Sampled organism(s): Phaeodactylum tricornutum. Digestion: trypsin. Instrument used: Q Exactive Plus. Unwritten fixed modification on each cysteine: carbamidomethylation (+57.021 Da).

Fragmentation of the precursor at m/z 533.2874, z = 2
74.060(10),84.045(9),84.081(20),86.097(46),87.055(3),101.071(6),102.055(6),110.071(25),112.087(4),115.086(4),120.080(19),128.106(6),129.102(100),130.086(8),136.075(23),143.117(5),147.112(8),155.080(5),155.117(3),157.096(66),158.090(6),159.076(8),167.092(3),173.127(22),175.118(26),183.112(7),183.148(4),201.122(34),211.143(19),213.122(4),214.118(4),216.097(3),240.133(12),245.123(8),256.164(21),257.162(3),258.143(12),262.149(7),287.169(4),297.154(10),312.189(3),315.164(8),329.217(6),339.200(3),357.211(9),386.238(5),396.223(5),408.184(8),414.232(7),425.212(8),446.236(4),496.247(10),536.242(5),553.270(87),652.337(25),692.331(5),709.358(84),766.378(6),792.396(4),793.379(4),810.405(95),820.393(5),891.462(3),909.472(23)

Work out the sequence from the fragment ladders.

The uncharged mass of the precursor at m/z 533.2874 (2+) is 1064.560 Da.

y series, read from the C-terminus, beginning at water plus a proton (19.018):
y1 175.118: +156.100 = R
y2 262.149: +87.031 = S
y3 425.212: +163.063 = Y
y4 496.247: +71.035 = A
y5 553.270: +57.023 = G
y6 652.337: +99.067 = V
y7 709.358: +57.021 = G
y8 810.405: +101.047 = T
y9 909.472: +99.067 = V
Difference between MH+ and the last y ion: 156.10 = tentatively R, or G + V, order unknown

b ions: N-terminus first, starting mass one proton (1.007):
b(n) 157.096: +156.089 = tentatively R, or G + V, order unknown
b(n) 256.164: +99.068 = V
b(n) 357.211: +101.047 = T
b(n) 414.232: +57.021 = G

From these steps alone: <gap 156.089>VTGVGAYSR.

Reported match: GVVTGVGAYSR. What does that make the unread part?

GV weighs 156.090, for the gap of 156.089.
Calculated mass 1064.561 Da; observed 1064.560 Da.

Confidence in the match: 99%
Ions assigned: imm(T) 74.060 | imm(R-NH3) 112.087 | a2 129.102 | imm(Y) 136.075 | b2 157.096 | y1-NH3 158.090 | internal TG 159.076 | internal VT-CO 173.127 | y1 175.118 | internal VT-H2O 183.112 | internal VT 201.122 | internal GVG 214.118 | internal VTG-H2O 240.133 | y2-NH3 245.123 | b3 256.164 | internal VTG 258.143 | y2 262.149 | internal TGVG 315.164 | a4 329.217 | b4-H2O 339.200 | b4 357.211 | a5 386.238 | b5-H2O 396.223 | y3-NH3 408.184 | b5 414.232 | y3 425.212 | y9-H2O 2+ 446.236 | y4 496.247 | y5-NH3 536.242 | y5 553.270 | y6 652.337 | y7-NH3 692.331 | y7 709.358 | y8-H2O 792.396 | y8-NH3 793.379 | y8 810.405 | y9 909.472